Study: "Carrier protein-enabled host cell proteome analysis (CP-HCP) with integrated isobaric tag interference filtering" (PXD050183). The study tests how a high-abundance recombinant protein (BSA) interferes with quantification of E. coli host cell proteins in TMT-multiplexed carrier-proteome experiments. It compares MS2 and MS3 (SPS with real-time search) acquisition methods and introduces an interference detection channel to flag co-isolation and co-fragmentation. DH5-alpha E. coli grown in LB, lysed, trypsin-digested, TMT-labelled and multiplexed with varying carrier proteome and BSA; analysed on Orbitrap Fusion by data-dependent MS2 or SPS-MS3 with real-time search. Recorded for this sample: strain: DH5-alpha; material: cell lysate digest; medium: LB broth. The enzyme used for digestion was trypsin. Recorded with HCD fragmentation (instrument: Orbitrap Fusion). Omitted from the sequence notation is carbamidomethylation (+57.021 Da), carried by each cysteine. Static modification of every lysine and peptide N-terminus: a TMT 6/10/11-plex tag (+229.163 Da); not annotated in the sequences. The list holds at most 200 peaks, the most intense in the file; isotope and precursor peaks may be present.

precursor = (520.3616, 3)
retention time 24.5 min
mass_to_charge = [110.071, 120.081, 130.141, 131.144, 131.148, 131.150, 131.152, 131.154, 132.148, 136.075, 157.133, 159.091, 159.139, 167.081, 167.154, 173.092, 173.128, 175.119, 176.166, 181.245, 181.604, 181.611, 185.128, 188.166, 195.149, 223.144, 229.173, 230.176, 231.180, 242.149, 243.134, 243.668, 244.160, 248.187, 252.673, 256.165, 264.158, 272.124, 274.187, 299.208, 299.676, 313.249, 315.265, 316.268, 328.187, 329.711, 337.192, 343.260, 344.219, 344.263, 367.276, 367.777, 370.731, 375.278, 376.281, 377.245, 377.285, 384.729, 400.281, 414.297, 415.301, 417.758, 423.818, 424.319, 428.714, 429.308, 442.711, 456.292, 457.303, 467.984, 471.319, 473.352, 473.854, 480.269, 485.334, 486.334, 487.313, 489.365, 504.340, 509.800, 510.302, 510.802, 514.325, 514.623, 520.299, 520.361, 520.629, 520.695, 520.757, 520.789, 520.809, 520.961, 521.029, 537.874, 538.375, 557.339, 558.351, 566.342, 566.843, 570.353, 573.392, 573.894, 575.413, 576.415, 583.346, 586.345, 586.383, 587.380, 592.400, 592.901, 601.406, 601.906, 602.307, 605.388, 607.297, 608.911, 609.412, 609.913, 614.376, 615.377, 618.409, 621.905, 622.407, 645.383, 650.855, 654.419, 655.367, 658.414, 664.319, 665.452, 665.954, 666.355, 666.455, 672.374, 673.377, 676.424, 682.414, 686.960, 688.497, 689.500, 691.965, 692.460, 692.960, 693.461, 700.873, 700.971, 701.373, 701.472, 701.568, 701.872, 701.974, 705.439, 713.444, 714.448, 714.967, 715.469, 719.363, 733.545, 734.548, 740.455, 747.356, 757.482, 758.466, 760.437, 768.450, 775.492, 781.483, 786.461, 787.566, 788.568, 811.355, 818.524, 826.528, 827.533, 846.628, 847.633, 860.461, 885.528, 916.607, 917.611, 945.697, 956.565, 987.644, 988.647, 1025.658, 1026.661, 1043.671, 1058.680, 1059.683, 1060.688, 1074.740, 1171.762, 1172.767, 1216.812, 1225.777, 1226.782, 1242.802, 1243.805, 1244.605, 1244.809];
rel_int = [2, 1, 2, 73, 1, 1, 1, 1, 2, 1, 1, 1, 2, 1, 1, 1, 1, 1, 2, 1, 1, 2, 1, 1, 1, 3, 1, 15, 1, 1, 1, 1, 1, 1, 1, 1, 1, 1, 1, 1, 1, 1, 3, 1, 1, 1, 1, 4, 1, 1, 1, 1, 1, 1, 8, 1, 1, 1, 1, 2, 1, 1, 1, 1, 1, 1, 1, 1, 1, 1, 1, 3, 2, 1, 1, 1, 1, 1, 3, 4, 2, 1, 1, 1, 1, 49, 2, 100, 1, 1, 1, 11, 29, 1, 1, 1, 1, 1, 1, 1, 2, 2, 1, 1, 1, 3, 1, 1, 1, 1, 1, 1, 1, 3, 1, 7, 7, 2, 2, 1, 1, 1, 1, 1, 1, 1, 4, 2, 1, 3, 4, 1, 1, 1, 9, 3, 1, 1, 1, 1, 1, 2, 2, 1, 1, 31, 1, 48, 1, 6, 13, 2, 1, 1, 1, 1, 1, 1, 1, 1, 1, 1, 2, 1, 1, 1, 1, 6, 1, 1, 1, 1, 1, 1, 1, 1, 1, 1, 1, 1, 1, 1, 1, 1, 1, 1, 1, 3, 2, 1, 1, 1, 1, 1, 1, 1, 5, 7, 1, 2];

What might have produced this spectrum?
IAAEVLKK
How sure: very high

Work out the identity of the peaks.
130.141 reporter ion, 131.144 reporter ion, 131.148 reporter ion, 131.150 reporter ion, 131.152 reporter ion, 315.265 a1+, 316.268 a1+ 13C, 343.260 b1+, 344.263 b1+ 13C, 367.276 y2++, 367.777 y2++ 13C, 376.281 y1+, 377.285 y1+ 13C, 414.297 b2+, 415.301 b2+ 13C, 423.818 y3++, 424.319 y3++ 13C, 473.352 y4++, 473.854 y4++ 13C, 485.334 b3+, 486.334 b3+ 13C, 520.361 prec+++, 537.874 y5++, 573.392 y6++, 573.894 y6++ 13C, 586.383 a4+, 592.400 b7++, 592.901 b7++ 13C, 608.911 y7++, 609.412 y7++ 13C, 609.913 y7++ 13C2, 614.376 b4+, 615.377 b4+ 13C, 713.444 b5+, 714.448 b5+ 13C, 733.545 y2+, 734.548 y2+ 13C, 826.528 b6+, 827.533 b6+ 13C, 846.628 y3+, 847.633 y3+ 13C, 945.697 y4+, 1074.740 y5+, 1216.812 y7+

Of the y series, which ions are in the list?
y1, y2, y3, y4, y5, y6 and y7.